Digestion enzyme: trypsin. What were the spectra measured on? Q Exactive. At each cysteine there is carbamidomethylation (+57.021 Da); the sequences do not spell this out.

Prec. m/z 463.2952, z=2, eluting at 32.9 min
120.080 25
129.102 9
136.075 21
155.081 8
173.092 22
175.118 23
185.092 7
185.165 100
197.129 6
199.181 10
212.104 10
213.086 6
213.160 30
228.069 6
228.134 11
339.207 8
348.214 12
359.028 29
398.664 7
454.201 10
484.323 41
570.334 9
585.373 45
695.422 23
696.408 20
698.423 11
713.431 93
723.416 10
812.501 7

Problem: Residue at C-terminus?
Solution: Arginine [R].

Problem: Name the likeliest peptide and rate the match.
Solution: LVQTPVLR
Conf.: very strong

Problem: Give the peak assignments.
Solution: 175.12: y1 | 185.17: a2 | 197.13: int(PV) | 213.16: b2 | 228.13: int(VQ) | 348.21: y6-H2O 2+ | 484.32: y4 | 585.37: y5 | 695.42: y6-H2O | 696.41: y6-NH3 | 713.43: y6 | 812.50: y7

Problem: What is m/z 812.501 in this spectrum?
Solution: The peak at m/z 812.501 belongs to y7, i.e. the last 7 residues (VQTPVLR), charge 1+.

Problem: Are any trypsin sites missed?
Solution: Missed sites: 0.